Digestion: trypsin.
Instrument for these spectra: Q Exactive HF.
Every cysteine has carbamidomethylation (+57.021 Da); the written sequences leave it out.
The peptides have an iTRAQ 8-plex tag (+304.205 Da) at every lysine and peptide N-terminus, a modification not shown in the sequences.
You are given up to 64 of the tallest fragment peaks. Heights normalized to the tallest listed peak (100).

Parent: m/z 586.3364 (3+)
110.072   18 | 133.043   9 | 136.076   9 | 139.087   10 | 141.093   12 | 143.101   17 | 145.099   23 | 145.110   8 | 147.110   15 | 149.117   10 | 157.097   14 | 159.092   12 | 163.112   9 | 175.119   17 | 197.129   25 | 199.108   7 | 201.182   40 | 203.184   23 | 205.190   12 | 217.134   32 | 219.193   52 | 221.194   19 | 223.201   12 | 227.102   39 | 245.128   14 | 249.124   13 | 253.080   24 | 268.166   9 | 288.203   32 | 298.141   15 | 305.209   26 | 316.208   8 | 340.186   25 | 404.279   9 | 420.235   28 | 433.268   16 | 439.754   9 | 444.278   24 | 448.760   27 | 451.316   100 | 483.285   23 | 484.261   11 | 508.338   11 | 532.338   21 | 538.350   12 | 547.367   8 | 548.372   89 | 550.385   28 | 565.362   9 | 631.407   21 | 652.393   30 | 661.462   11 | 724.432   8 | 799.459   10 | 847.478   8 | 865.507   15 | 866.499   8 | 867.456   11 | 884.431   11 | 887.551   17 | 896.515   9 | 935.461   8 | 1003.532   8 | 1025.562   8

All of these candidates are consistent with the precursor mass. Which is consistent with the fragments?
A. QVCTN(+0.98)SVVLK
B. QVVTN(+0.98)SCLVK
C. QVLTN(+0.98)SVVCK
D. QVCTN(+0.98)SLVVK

QVVTN(+0.98)SCLVK, choice B. b and y ions matched in the spectrum: 3 for A, 7 for B, 5 for C and 4 for D.

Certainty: 0.98
Assigned peaks: y1 451.316, y2 550.385, y6 1025.562, b1 433.268, b2 532.338, b3 631.407, b5 847.478, imm C(cam) 133.043, intact tag 305.209